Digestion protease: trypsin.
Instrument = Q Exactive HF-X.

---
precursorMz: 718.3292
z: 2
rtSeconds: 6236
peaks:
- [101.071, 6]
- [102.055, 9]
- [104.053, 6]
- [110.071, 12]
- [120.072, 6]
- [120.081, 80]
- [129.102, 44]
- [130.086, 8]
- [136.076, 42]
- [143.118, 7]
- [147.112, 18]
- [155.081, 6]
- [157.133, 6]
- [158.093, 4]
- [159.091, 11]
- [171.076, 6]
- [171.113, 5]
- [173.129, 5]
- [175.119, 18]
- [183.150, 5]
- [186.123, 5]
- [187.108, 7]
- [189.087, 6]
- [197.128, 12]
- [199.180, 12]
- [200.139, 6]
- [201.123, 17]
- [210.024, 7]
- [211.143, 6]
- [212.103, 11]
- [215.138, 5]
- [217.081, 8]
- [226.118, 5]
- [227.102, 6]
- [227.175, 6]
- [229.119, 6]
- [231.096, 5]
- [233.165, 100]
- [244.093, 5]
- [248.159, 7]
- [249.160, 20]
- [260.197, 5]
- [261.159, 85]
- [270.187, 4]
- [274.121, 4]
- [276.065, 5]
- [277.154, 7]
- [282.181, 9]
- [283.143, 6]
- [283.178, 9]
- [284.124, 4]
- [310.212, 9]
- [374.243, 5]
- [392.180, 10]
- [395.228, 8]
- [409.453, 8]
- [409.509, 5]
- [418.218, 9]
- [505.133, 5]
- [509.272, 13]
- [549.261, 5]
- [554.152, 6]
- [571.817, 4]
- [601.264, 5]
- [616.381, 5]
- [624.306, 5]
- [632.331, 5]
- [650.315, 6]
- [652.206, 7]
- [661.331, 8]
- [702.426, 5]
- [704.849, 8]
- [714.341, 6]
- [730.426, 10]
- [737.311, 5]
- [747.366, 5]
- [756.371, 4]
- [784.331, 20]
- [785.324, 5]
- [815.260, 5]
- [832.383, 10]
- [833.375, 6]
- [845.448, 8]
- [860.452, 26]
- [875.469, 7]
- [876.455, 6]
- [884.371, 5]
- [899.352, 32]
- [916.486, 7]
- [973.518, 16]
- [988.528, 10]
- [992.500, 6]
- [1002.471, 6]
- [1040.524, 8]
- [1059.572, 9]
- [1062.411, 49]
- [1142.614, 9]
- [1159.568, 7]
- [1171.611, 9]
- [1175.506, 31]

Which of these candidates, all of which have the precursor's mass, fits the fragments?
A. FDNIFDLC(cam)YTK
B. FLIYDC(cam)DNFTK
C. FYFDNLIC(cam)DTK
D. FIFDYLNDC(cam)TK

The answer is FLIYDC(cam)DNFTK, option B.

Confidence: confident
Identified fragments: 147.112 [y1], 248.159 [y2], 395.228 [y3], 509.272 [y4], 624.306 [y5], 784.331 [y6], 899.352 [y7], 1062.411 [y8], 1175.506 [y9], 261.159 [b2], 374.243 [b3], 129.102 [y1-H2O], 130.086 [y1-NH3], 233.165 [a2], 199.180 [LI-CO internal], 227.175 [LI internal], 249.160 [IY-CO internal], 276.065 [DC(cam) internal], 277.154 [IY internal], 392.180 [IYD internal], 505.133 [DC(cam)DN internal], 554.152 [YDC(cam)D internal], 120.081 [Imm-F], 136.076 [Imm-Y]